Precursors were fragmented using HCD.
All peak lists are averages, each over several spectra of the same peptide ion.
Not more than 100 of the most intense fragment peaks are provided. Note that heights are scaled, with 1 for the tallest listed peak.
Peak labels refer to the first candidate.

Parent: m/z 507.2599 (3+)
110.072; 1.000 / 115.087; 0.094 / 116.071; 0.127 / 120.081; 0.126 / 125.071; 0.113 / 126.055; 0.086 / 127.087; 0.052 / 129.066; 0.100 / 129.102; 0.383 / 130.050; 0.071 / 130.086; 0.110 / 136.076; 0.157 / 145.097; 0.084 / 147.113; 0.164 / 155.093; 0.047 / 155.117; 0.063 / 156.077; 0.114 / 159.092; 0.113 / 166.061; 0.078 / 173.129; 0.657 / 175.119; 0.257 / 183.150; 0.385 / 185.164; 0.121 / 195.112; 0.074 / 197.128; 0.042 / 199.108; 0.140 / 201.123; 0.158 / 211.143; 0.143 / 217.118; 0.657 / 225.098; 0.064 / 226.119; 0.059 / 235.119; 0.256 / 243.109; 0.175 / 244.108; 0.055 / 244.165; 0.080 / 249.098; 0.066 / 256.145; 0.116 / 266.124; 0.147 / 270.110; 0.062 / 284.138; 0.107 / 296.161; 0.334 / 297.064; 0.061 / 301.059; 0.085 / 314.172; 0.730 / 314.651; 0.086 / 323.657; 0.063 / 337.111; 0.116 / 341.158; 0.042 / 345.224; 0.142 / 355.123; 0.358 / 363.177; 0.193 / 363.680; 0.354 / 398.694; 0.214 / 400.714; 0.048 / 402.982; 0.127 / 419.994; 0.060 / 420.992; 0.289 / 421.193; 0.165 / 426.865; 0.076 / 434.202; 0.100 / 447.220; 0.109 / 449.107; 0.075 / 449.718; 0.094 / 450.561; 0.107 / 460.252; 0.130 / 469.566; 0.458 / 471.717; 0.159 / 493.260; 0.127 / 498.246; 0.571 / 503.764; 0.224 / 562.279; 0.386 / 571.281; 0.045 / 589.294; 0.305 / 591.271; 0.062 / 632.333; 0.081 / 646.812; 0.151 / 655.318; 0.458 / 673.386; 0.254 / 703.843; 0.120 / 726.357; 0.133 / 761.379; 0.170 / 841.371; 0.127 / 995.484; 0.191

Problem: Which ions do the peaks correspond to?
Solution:
m/z 147.113: y1
m/z 632.333: y5
m/z 761.379: y6
m/z 449.718: y7^2
m/z 995.484: y8
m/z 498.246: y8^2
m/z 562.279: y10^2
m/z 655.318: y11^2
m/z 703.843: y12^2
m/z 469.566: y12^3
m/z 211.143: b2
m/z 129.102: y1-H2O
m/z 130.086: y1-NH3
m/z 201.123: y2-NH3
m/z 646.812: y11-NH3^2
m/z 183.150: a2
m/z 226.119: internal-GAP
m/z 341.158: internal-PWG
m/z 363.177: internal-GAPH
m/z 110.072: H immonium
m/z 159.092: W immonium

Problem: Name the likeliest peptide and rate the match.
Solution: LPWGAPHEEERAK
Reliability: 0.99